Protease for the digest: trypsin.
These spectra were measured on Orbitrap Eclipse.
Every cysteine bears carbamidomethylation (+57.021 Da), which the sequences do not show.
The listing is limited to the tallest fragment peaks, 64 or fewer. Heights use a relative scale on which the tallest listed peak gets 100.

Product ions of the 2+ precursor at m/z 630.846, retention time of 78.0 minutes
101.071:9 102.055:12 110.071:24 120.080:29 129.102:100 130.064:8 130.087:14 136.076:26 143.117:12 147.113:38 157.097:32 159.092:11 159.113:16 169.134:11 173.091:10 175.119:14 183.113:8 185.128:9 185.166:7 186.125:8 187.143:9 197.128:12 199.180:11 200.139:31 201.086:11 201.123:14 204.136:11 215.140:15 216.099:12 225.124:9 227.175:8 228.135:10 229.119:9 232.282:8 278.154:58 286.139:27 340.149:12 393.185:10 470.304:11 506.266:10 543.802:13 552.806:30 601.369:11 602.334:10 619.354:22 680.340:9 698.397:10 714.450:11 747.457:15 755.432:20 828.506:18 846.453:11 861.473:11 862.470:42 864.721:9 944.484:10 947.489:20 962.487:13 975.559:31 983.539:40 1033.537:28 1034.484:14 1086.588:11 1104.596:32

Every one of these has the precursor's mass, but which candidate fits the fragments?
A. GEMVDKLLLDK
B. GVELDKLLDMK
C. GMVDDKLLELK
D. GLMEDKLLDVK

GVELDKLLDMK, listed as B.

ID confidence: high
Identified fragments:
mz,ion
147.113,y1
278.154,y2
393.185,y3
506.266,y4
619.354,y5
747.457,y6
862.470,y7
975.559,y8
1104.596,y9
552.806,y9^2
602.334,y10^2
157.097,b2
286.139,b3
755.432,b7
983.539,b9
130.087,y1-NH3
1086.588,y9-H2O
543.802,y9-H2O^2
129.102,a2
199.180,int. LL-CO
201.123,int. VE-CO
227.175,int. LL
229.119,int. VE
102.055,immonium E